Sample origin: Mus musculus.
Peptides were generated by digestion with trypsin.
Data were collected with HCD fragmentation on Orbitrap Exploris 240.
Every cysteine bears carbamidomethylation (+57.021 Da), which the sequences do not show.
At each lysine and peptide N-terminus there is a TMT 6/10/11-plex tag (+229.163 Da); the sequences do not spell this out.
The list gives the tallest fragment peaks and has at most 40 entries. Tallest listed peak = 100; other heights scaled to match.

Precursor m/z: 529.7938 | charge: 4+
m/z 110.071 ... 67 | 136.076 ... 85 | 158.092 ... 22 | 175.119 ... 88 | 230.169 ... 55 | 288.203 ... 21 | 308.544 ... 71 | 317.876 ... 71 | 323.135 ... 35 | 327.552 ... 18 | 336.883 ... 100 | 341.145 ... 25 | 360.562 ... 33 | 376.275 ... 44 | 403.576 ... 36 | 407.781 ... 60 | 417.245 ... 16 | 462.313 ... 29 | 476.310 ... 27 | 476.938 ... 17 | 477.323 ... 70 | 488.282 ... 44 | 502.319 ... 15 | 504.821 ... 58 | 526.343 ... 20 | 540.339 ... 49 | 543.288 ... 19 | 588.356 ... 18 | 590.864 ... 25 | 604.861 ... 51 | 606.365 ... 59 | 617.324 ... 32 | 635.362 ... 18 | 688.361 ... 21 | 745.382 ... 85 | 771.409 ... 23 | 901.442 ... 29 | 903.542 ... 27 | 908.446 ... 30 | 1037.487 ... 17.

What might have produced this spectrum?
KIGGHGAEYGAEALER
Reliability: 99%
Alternative assignments: none in contention

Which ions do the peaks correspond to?
175.119 -> y1 | 417.245 -> y3 | 488.282 -> y4 | 617.324 -> y5 | 688.361 -> y6 | 745.382 -> y7 | 908.446 -> y8 | 1037.487 -> y9 | 407.781 -> b4(2+) | 476.310 -> b5(2+) | 317.876 -> b5(3+) | 504.821 -> b6(2+) | 336.883 -> b6(3+) | 540.339 -> b7(2+) | 360.562 -> b7(3+) | 604.861 -> b8(2+) | 403.576 -> b8(3+) | 476.938 -> b10(3+) | 158.092 -> y1-17 | 110.071 -> immonium H | 136.076 -> immonium Y | 230.169 -> tag ion

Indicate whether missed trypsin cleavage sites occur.
Yes; the enzyme missed 1, after K1.

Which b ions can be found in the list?
b4, b5, b6, b7, b8 and b10.